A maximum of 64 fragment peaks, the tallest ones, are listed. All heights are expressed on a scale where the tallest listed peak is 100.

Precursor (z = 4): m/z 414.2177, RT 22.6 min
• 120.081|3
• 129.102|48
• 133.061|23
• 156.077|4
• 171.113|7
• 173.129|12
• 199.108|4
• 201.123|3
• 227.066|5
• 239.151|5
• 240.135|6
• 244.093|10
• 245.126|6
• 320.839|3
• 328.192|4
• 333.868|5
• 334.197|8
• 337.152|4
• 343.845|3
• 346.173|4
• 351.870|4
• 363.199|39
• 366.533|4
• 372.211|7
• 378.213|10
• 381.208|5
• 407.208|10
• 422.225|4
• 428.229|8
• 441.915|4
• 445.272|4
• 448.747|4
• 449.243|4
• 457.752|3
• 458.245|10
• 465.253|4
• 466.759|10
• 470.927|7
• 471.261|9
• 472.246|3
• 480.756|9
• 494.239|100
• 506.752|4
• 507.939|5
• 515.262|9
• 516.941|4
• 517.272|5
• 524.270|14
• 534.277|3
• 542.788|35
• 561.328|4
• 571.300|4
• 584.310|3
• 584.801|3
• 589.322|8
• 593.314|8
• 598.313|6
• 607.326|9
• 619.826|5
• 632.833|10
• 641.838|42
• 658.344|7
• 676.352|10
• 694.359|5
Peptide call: DQKPTPRHSIMTRS (0.99)
Modifications: none
Formula: C68H116N24O22S
Monoisotopic mass: 1652.8417 Da
Explained intensity: 64%
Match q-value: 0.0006
Protein match: Longitudinals lacking protein, isoforms F/I/K/T-like isoform X4 (LOC113498135, A0A7E5VZX1)
Protein positions: 252-265
Taxon: Trichoplusia ni
Order not shown by the fragments: D1-Q2, P6-H8, T12-R13
Fragment ions:
494.239	y4
641.838	y11^2+
363.199	y3
542.788	y9^2+
524.270	b9^2+
173.129	int. SI-CO
632.833	y11-H2O^2+
244.093	b2
676.352	y6-H2O
407.208	y7-H2O^2+
480.756	b8^2+
607.326	y5
515.262	b9-H2O^2+
471.261	y12^3+ isotope
428.229	y11^3+
589.322	int. PTPRH
593.314	y10^2+
470.927	y12^3+
171.113	int. PT-CO
245.126	y2-NH3
227.066	b2-NH3
517.272	b13^3+ isotope
694.359	y6
199.108	int. PT
516.941	b13^3+
346.173	y3-NH3
472.246	b8-NH3^2+
534.277	y9-NH3^2+
320.839	b8^3+
201.123	int. SI
584.310	y10-H2O^2+
584.801	y10-NH3^2+

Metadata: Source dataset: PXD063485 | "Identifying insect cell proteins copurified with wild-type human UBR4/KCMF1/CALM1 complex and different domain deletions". Taxon: Trichoplusia ni. Sample details: strain: High Five cells; material: purified recombinant human UBR4/KCMF1/CALM1 complex with copurified insect proteins; extract: HisTrap affinity and size-exclusion purification. Digestion: Asp-N. Setup: Orbitrap Exploris 480, HCD.